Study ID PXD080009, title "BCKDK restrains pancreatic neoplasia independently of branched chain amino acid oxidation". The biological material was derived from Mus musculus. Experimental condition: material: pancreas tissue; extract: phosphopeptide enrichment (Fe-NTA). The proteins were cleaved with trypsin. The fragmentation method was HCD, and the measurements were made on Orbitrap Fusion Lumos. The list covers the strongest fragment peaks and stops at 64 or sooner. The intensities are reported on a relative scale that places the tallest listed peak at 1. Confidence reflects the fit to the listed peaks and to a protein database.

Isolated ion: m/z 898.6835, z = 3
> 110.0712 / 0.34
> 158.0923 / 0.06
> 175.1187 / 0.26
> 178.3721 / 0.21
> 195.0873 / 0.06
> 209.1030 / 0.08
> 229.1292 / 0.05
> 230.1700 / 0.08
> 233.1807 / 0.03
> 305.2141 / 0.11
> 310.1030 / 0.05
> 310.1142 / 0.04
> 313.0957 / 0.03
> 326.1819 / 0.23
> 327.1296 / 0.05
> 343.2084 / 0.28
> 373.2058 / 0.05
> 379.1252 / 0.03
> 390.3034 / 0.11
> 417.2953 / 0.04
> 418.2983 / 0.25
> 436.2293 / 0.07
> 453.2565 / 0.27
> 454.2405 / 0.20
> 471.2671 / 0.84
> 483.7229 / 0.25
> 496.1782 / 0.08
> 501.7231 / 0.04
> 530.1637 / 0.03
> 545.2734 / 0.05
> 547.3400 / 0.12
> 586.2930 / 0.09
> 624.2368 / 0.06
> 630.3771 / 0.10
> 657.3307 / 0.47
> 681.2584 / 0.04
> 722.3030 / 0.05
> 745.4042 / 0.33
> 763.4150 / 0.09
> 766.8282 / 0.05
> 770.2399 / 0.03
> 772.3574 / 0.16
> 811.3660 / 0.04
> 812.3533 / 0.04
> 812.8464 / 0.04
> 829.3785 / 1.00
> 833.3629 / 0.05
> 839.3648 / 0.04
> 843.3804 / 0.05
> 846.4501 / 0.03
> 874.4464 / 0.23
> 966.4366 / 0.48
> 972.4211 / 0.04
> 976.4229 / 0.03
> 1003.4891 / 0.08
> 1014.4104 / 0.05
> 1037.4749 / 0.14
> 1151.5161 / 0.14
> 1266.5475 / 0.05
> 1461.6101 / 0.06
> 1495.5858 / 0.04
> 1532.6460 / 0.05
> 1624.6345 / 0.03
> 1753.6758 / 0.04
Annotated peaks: 110.0712 (imm. H); 158.0923 (y1-17); 175.1187 (y1); 195.0873 (HG internal); 209.1030 (AH internal); 229.1292 (y2-17); 305.2141 (whole tag); 310.1142 (HGD internal); 326.1819 (y3-17); 343.2084 (y3); 390.3034 (a1); 418.2983 (b1); 453.2565 (y4-18); 454.2405 (y4-17); 471.2671 (y4); 483.7229 (y9^2+); 547.3400 (b2); 586.2930 (y5); 630.3771 (b3-98); 657.3307 (y6); 745.4042 (b4-98); 772.3574 (y7); 811.3660 (y8-18); 812.3533 (y8-17); 829.3785 (y8); 843.3804 (b4); 874.4464 (b5-98); 966.4366 (y9); 972.4211 (b5); 1003.4891 (b6-98); 1037.4749 (y10); 1151.5161 (y11); 1266.5475 (y12); 1495.5858 (y14-98); 1624.6345 (y15-98); 1753.6758 (y16-98)
Suggested sequence: [TMTpro]-IET[Phospho]DEES[Phospho]C[Carbamidomethyl]DNAHGDADQPAR (secure)
Modifications: a TMTpro tag on the N-terminus, phosphorylation on T3, phosphorylation on S7 and carbamidomethylation on C8
Calculated monoisotopic mass: 2693.0274 Da
Mass error: +0.5 ppm
Share of listed intensity explained: 82%
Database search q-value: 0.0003
Organism: Mus musculus
Neutral mass: 2693.029 Da
Stretches of unproven order: T3-D4, E6-C8, P18-A19